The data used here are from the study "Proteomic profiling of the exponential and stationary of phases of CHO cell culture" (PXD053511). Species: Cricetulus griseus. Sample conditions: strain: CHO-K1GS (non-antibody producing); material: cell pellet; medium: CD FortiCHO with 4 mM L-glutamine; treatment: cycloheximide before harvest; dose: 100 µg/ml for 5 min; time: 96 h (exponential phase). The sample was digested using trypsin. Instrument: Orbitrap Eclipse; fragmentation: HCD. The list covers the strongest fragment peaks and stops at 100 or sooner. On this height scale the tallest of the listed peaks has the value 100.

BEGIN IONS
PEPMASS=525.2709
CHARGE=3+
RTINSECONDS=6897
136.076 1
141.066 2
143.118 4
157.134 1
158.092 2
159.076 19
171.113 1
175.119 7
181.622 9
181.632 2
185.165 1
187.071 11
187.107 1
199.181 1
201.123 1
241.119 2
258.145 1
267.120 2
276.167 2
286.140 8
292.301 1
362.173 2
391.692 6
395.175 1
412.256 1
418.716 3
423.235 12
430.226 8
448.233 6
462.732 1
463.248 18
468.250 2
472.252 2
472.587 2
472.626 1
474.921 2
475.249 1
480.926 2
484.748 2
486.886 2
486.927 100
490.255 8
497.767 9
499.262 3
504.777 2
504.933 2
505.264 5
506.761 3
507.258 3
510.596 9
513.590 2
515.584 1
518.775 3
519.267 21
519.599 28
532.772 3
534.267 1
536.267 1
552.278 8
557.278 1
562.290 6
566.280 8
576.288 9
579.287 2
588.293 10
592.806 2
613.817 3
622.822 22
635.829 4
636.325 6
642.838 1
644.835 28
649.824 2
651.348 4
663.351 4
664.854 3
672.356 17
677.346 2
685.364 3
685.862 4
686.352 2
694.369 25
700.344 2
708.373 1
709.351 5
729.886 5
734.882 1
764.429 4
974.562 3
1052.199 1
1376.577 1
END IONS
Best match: not identified
Neutral mass: 1572.791 Da